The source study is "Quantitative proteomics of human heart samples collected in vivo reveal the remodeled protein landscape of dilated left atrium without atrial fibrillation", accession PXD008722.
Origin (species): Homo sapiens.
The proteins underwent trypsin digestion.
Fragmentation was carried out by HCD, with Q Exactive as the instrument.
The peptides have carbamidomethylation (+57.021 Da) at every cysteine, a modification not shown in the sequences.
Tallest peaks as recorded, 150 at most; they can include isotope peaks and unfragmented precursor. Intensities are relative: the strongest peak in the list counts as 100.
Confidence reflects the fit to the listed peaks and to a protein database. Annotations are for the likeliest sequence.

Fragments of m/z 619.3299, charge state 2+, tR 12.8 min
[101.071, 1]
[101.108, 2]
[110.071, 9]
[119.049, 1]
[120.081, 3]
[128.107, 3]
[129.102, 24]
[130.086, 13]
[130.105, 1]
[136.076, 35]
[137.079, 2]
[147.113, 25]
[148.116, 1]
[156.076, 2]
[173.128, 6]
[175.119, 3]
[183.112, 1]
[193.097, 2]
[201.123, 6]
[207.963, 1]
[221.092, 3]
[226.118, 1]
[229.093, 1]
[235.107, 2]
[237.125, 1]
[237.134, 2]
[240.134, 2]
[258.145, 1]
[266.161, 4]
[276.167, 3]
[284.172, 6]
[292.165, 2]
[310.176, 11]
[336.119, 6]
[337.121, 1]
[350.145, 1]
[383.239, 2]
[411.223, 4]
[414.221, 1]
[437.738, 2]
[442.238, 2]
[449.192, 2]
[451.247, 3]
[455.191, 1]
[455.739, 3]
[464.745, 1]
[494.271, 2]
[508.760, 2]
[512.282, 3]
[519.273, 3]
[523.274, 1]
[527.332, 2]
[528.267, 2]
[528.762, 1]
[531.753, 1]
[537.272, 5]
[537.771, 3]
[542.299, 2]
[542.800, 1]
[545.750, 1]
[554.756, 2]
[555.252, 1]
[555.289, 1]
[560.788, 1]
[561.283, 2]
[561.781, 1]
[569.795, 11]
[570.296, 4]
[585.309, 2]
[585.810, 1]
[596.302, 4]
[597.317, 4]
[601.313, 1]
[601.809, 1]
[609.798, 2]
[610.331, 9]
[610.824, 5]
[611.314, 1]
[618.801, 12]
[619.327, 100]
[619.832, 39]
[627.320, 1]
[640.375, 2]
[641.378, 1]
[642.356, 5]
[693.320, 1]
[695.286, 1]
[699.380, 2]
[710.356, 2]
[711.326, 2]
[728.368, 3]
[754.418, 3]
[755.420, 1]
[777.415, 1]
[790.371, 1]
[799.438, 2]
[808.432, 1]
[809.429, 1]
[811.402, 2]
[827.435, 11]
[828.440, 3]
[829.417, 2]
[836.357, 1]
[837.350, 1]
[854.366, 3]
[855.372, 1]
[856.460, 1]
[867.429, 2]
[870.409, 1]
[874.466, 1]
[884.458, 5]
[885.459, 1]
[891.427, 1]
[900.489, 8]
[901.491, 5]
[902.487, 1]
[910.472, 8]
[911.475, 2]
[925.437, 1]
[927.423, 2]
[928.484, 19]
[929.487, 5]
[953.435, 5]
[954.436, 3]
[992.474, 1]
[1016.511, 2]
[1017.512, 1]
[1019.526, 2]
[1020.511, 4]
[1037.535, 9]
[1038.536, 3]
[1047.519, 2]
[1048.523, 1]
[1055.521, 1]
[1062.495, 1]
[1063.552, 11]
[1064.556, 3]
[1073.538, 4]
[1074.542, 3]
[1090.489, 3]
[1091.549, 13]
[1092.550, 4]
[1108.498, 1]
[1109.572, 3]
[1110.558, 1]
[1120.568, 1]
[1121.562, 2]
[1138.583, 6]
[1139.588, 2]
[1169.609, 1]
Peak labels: 147.11 (y1); 310.18 (y2); 411.22 (y3); 596.30 (y5); 711.33 (y6); 867.43 (y7); 1037.54 (y9); 519.27 (y9^2); 1138.58 (y10); 569.80 (y10^2); 201.12 (b2); 258.15 (b3); 527.33 (b5); 642.36 (b6); 699.38 (b7); 827.44 (b8); 414.22 (b8^2); 928.48 (b9); 464.75 (b9^2); 1091.55 (b10); 129.10 (y1-H2O); 130.09 (y1-NH3); 292.17 (y2-H2O); 693.32 (y6-H2O); 1019.53 (y9-H2O); 1020.51 (y9-NH3); 1120.57 (y10-H2O); 1121.56 (y10-NH3); 560.79 (y10-H2O^2); 561.28 (y10-NH3^2); 183.11 (b2-H2O); 240.13 (b3-H2O); 910.47 (b9-H2O); 455.74 (b9-H2O^2); 1073.54 (b10-H2O); 537.27 (b10-H2O^2); 173.13 (a2); 799.44 (a8); 900.49 (a9); 1063.55 (a10); 619.33 (precursor^2); 442.24 (int(GLRD)); 101.07 (imm(Q)); 101.11 (imm(K)); 136.08 (imm(Y)); 130.11 (y1-H2O iso1); 137.08 (imm(Y) iso1); 148.12 (y1 iso1); 537.77 (b10-H2O^2 iso1); 561.78 (y10-NH3^2 iso1); 570.30 (y10^2 iso1); 619.83 (precursor^2 iso1); 828.44 (b8 iso1); 901.49 (a9 iso1); 902.49 (a9 iso2); 911.48 (b9-H2O iso1); 929.49 (b9 iso1); 1038.54 (y9 iso1); 1064.56 (a10 iso1); 1074.54 (b10-H2O iso1); 1092.55 (b10 iso1); 1139.59 (y10 iso1)
Possible sequences:
1. VTGLRDGQTYK (prob. 99%)
Modified residues: none | Monoisotopic mass: 1236.6463 Da | Error: -0.8 ppm | Matched intensity: 70% | Bond coverage: 10 of 10 | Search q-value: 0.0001 | Source protein: Titin (TTN, Q8WZ42) | Residues: 18103-18113 | Taxon: Homo sapiens | Neutral mass: 1236.645 Da | Stretches of unproven order: none